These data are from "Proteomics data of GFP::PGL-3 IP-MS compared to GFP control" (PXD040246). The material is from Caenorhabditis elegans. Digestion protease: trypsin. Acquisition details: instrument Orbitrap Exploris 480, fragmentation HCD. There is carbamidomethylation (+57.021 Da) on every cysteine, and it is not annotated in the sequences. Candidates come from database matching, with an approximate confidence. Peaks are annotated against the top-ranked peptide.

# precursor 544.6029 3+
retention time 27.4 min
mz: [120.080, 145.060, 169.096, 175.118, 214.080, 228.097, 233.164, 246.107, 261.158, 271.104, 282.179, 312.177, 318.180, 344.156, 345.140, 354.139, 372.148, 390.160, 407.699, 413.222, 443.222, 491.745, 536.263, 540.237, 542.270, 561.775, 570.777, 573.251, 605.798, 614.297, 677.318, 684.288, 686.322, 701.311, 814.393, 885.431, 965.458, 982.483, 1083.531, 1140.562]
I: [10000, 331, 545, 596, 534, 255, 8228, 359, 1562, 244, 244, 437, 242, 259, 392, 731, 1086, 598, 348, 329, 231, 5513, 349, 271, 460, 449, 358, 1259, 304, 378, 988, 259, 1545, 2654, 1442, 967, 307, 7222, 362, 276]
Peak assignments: 175.12 (y1); 312.18 (y2); 413.22 (y3); 573.25 (y4); 701.31 (y5); 814.39 (y6); 407.70 (y6²⁺); 885.43 (y7); 443.22 (y7²⁺); 982.48 (y8); 491.75 (y8²⁺); 1083.53 (y9); 542.27 (y9²⁺); 1140.56 (y10); 570.78 (y10²⁺); 614.30 (y11²⁺); 686.32 (y13²⁺); 261.16 (b2); 318.18 (b3); 684.29 (y5-NH3); 965.46 (y8-NH3); 561.78 (y10-H2O²⁺); 677.32 (y13-H2O²⁺); 233.16 (a2); 145.06 (internal GS); 169.10 (internal PA); 228.10 (internal SGT-H2O); 246.11 (internal SGT); 282.18 (internal PAI); 120.08 (F immonium)
Best match: FLGSSGTPAIQCTHR
Confidence in the match: very high, 99%
Mods: only the fixed ones; Molecular formula: C69H110N22O22S; Monoisotopic mass: 1630.7886 Da; Precursor mass error: -1.0 ppm; Share of listed intensity explained: 91%; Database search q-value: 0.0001; Order not shown by the fragments: F1-L2